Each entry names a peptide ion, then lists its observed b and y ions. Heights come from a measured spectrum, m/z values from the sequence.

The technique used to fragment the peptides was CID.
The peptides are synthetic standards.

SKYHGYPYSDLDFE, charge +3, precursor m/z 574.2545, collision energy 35
- 216.1343:1 = b2+
- 258.6319:1 = b4++
- 287.1426:1 = b5++
- 295.1288:7 = y2+
- 368.6743:1 = b6++
- 379.1976:1 = b3+
- 410.1558:1 = y3+
- 417.2007:1 = b7++
- 498.7323:1 = b8++
- 516.2565:1 = b4+
- 523.2399:1 = y4+
- 542.2484:2 = b9++
- 573.2780:1 = b5+
- 599.7618:4 = b10++
- 638.2668:1 = y5+
- 656.3038:5 = b11++
- 671.7830:1 = y11++
- 713.8173:50 = b12++
- 725.2988:1 = y6+
- 736.3413:1 = b6+
- 787.3515:100 = b13++
- 817.3621:1 = y13++
- 833.3940:1 = b7+
- 888.3622:1 = y7+
- 985.4149:1 = y8+
- 996.4574:1 = b8+
- 1083.4894:1 = b9+
- 1148.4783:1 = y9+
- 1198.5164:1 = b10+
- 1205.4998:1 = y10+
- 1426.6273:1 = b12+

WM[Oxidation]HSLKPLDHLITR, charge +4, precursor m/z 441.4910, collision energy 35
- 175.1190:5 = y1+
- 195.1290:1 = y3++
- 236.0941:1 = b3++
- 251.6710:17 = y4++
- 252.1451:17 = y6+++
- 267.1355:1 = b6+++
- 276.1666:24 = y2+
- 279.6101:1 = b4++
- 299.4864:1 = b7+++
- 320.2005:26 = y5++
- 334.1220:6 = b2+
- 336.1521:3 = b5++
- 337.1811:1 = b8+++
- 364.8890:4 = y9+++
- 375.5234:2 = b9+++
- 377.7140:6 = y6++
- 389.2507:100 = y3+
- 400.1996:12 = b6++
- 421.2097:2 = b10+++
- 434.2560:4 = y7++
- 448.7260:1 = b7++
- 458.9044:13 = b11+++
- 477.2806:53 = y12+++
- 482.7823:64 = y8++
- 496.5991:3 = b12+++
- 502.3347:41 = y4+
- 505.2680:12 = b8++
- 530.2817:3 = b13+++
- 546.8298:7 = y9++
- 558.2130:3 = b4+
- 562.7815:15 = b9++
- 603.3719:3 = y10++
- 631.3110:56 = b10++
- 639.3937:5 = y5+
- 646.8879:4 = y11++
- 671.2970:9 = b5+
- 687.8530:3 = b11++
- 715.4174:1 = y12++
- 744.3950:1 = b12++
- 754.4206:5 = y6+
- 788.9351:1 = y13++
- 799.3920:2 = b6+
- 867.5047:1 = y7+
- 896.4447:1 = b7+
- 964.5574:1 = y8+
- 1009.5288:1 = b8+
- 1124.5558:1 = b9+

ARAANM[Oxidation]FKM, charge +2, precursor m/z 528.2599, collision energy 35
- 150.0583:1 = y1+
- 228.1455:5 = b2+
- 278.1533:13 = y2+
- 299.1826:1 = b3+
- 316.1527:10 = b6++
- 343.6537:2 = y5++
- 370.2197:6 = b4+
- 379.1722:1 = y6++
- 389.6869:4 = b7++
- 414.6908:3 = y7++
- 425.2217:6 = y3+
- 453.7343:20 = b8++
- 484.2627:11 = b5+
- 492.7413:3 = y8++
- 572.2571:3 = y4+
- 631.2980:34 = b6+
- 686.3000:3 = y5+
- 757.3372:1 = y6+
- 778.3665:100 = b7+
- 828.3743:5 = y7+
- 906.4614:8 = b8+

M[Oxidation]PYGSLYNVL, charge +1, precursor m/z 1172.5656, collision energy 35
- 345.2133:1 = y3+
- 408.1588:2 = b3+
- 465.1802:2 = b4+
- 508.2766:1 = y4+
- 552.2123:3 = b5+
- 621.3607:1 = y5+
- 665.2963:10 = b6+
- 708.3926:1 = y6+
- 765.4141:8 = y7+
- 828.3597:13 = b7+
- 928.4775:14 = y8+
- 942.4026:20 = b8+
- 1025.5303:4 = y9+
- 1041.4709:100 = b9+

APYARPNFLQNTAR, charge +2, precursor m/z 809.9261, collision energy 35
- 246.1561:1 = y2+
- 332.1605:6 = b3+
- 347.2037:1 = y3+
- 403.1976:4 = b4+
- 425.2325:1 = y7++
- 459.2350:1 = b8++
- 461.2467:2 = y4+
- 482.2540:1 = y8++
- 515.7771:2 = b9++
- 530.7803:1 = y9++
- 559.2987:22 = b5+
- 579.8063:3 = b10++
- 589.3052:4 = y5+
- 608.8309:3 = y10++
- 636.8278:2 = b11++
- 644.3495:7 = y11++
- 656.3515:2 = b6+
- 687.3517:4 = b12++
- 702.3893:6 = y6+
- 722.8702:1 = b13++
- 725.8811:5 = y12++
- 770.3944:7 = b7+
- 774.4075:5 = y13++
- 849.4577:5 = y7+
- 917.4628:5 = b8+
- 963.5007:2 = y8+
- 1030.5469:13 = b9+
- 1060.5535:100 = y9+
- 1158.6055:14 = b10+
- 1216.6545:1 = y10+
- 1272.6484:6 = b11+
- 1287.6917:1 = y11+
- 1373.6960:5 = b12+
- 1444.7332:17 = b13+
- 1450.7550:1 = y12+

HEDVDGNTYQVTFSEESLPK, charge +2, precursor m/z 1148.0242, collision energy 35
- 357.2496:3 = y3+
- 382.1357:7 = b3+
- 444.2816:15 = y4+
- 481.2041:11 = b4+
- 568.7953:2 = y10++
- 573.3243:17 = y5+
- 580.2361:1 = b10++
- 596.2311:62 = b5+
- 653.2526:5 = b6+
- 680.2942:1 = b12++
- 702.3668:9 = y6+
- 714.3563:1 = y12++
- 767.2955:26 = b7+
- 789.3989:40 = y7+
- 797.3444:4 = b14++
- 850.4123:8 = y15++
- 868.3431:35 = b8+
- 926.3870:1 = b16++
- 936.4673:35 = y8+
- 969.9030:3 = b17++
- 1031.4065:31 = b9+
- 1037.5150:96 = y9+
- 1074.9714:4 = b19++
- 1079.4948:7 = y19++
- 1136.5834:34 = y10+
- 1159.4651:22 = b10+
- 1258.5334:100 = b11+
- 1264.6420:45 = y11+
- 1359.5812:22 = b12+
- 1427.7053:38 = y12+
- 1506.6495:41 = b13+
- 1528.7529:23 = y13+
- 1593.6816:11 = b14+
- 1642.7959:12 = y14+
- 1699.8174:93 = y15+
- 1722.7242:11 = b15+
- 1814.8444:30 = y16+
- 1851.7667:17 = b16+
- 1913.9127:20 = y17+
- 1938.7988:8 = b17+

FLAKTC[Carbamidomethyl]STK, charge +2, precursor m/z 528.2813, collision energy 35
- 147.1128:1 = y1+
- 248.1152:2 = y4++
- 248.1605:2 = y2+
- 261.1598:21 = b2+
- 281.1734:1 = b5++
- 332.1969:6 = b3+
- 335.1925:2 = y3+
- 361.1887:1 = b6++
- 362.6866:3 = y6++
- 398.2051:36 = y7++
- 454.7471:26 = y8++
- 455.2286:26 = b8++
- 460.2918:4 = b4+
- 495.2232:8 = y4+
- 561.3395:3 = b5+
- 596.2708:40 = y5+
- 721.3702:2 = b6+
- 724.3658:27 = y6+
- 795.4029:100 = y7+
- 808.4022:2 = b7+
- 908.4870:3 = y8+
- 909.4499:8 = b8+

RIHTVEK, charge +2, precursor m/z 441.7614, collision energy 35
- 147.1128:5 = y1+
- 254.6532:1 = b4++
- 270.1924:4 = b2+
- 276.1554:10 = y2+
- 304.1874:4 = b5++
- 307.1689:1 = y5++
- 363.7109:100 = y6++
- 368.7086:11 = b6++
- 375.2238:3 = y3+
- 407.2514:7 = b3+
- 476.2715:4 = y4+
- 508.2990:4 = b4+
- 607.3674:23 = b5+
- 613.3304:1 = y5+
- 726.4145:1 = y6+
- 736.4100:28 = b6+

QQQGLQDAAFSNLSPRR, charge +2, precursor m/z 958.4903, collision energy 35
- 331.2201:1 = y2+
- 385.1830:1 = b3+
- 428.2728:2 = y3+
- 442.2045:1 = b4+
- 488.7698:1 = y8++
- 515.3049:2 = y4+
- 524.2883:3 = y9++
- 555.2885:2 = b5+
- 559.8069:46 = y10++
- 617.3204:1 = y11++
- 628.3889:2 = y5+
- 681.3497:3 = y12++
- 683.3471:2 = b6+
- 737.8917:2 = y13++
- 742.4318:1 = y6+
- 766.4024:8 = y14++
- 798.3741:16 = b7+
- 829.4639:4 = y7+
- 830.4317:7 = y15++
- 869.4112:3 = b8+
- 871.4344:8 = b16++
- 894.4610:10 = y16++
- 940.4483:92 = b9+
- 976.5323:2 = y8+
- 1047.5695:3 = y9+
- 1087.5167:1 = b10+
- 1118.6066:100 = y10+
- 1174.5487:1 = b11+
- 1233.6334:4 = y11+
- 1288.5917:1 = b12+
- 1361.6920:1 = y12+
- 1401.6757:1 = b13+
- 1474.7761:1 = y13+
- 1488.7078:1 = b14+
- 1531.7976:1 = y14+
- 1585.7605:1 = b15+
- 1659.8562:1 = y15+
- 1741.8616:5 = b16+